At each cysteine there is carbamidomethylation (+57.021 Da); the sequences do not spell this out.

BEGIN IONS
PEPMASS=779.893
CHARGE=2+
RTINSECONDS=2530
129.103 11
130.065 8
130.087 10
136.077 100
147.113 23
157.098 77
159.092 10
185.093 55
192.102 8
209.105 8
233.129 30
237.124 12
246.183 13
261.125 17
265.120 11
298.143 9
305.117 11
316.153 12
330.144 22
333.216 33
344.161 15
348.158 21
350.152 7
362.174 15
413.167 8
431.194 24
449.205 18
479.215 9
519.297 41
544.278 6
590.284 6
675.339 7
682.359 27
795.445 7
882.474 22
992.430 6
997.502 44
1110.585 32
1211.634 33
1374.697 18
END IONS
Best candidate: SPYTLDSLYWSVK (confidence 0.99)
PTMs: none | Molecular formula: C74H107N15O22 | Bonds covered: 11 of 12 | Source protein: Ribosomal biogenesis protein LAS1L (LAS1L, Q9Y4W2) | Protein's organism: Homo sapiens | Observed mass: 1557.771 Da
Peak identities:
y1-H2O	129.103
y1-NH3	130.087
immonium Y	136.077
y1	147.113
a2	157.098
immonium W	159.092
b2	185.093
PY-CO internal	233.129
YT-CO internal	237.124
y2	246.183
PY internal	261.125
YT internal	265.120
LDS-H2O internal	298.143
LDS internal	316.153
b3-H2O	330.144
y3	333.216
PYT-H2O internal	344.161
b3	348.158
YW internal	350.152
PYT internal	362.174
b4-H2O	431.194
b4	449.205
DSLY internal	479.215
y4	519.297
b5-H2O	544.278
PYTLD internal	590.284
y5	682.359
y6	795.445
y7	882.474
y8	997.502
y9	1110.585
y10	1211.634
y11	1374.697

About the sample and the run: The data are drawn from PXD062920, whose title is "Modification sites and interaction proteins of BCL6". Source species: Homo sapiens. The study maps post-translational modification sites of the transcriptional repressor BCL6 and identifies its interacting proteins. BCL6 immunocomplexes were separated by gel, and the BCL6 band was excised and analysed by mass spectrometry. Sample details: material: BCL6 immunocomplex gel band; extract: BCL6 immunoprecipitation, in-gel trypsin digest; treatment: bait: BCL6. Protein cleavage by trypsin. MS instrument: Orbitrap Fusion Lumos | fragmentation: HCD.